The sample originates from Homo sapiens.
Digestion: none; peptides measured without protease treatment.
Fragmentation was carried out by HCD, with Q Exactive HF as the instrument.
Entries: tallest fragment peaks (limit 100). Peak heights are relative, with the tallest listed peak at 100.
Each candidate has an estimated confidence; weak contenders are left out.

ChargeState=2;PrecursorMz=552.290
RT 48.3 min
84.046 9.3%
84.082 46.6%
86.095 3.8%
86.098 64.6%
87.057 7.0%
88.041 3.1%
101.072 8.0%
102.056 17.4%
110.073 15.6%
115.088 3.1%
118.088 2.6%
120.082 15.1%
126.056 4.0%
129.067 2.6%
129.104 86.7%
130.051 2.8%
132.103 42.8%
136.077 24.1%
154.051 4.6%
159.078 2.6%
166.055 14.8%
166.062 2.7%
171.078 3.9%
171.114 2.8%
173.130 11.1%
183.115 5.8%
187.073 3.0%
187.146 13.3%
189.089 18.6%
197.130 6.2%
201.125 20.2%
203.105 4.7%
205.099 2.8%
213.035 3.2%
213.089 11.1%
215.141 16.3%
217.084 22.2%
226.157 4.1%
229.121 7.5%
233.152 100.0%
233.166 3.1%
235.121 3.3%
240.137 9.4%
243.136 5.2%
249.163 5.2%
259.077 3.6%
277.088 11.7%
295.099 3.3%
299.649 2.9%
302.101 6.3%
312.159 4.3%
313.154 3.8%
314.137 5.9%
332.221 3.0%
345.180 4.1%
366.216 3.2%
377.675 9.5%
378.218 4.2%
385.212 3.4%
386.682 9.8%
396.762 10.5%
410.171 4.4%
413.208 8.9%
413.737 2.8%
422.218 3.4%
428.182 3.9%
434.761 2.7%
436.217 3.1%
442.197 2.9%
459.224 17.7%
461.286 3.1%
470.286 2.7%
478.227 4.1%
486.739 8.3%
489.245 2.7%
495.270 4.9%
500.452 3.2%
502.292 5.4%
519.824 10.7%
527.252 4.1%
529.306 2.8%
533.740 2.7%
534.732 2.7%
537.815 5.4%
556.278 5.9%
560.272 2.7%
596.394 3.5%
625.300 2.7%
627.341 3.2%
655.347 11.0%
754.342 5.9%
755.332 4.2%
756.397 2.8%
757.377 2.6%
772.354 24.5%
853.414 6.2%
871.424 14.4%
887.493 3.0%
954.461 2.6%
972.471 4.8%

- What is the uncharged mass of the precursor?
  (m/z − 1.00728) × 2 = 1102.565 Da.

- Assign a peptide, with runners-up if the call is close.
  SEKNPSEVTL
Confidence: secure, 99%

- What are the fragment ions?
  immonium E-H2O at 84.046; immonium K-NH3 at 84.082; immonium L/I at 86.098; immonium N at 87.057; immonium E at 102.056; y1 at 132.103; VT-CO internal at 173.130; VT-H2O internal at 183.115; a2 at 189.089; VT internal at 201.125; y2-H2O at 215.141; b2 at 217.084; EV internal at 229.121; y2 at 233.152; b6-H2O²⁺ at 313.154; PSE internal at 314.137; y3 at 332.221; b3 at 345.180; b7-H2O²⁺ at 377.675; b7²⁺ at 386.682; PSEV internal at 413.208; NPSE internal at 428.182; b8²⁺ at 436.217; b4-NH3 at 442.197; b4 at 459.224; b9-NH3²⁺ at 478.227; b9²⁺ at 486.739; b5 at 556.278; b6-H2O at 625.300; y6-H2O at 627.341; b7-H2O at 754.342; b7-NH3 at 755.332; b7 at 772.354; b8-H2O at 853.414; b8 at 871.424; y8 at 887.493; b9-H2O at 954.461; b9 at 972.471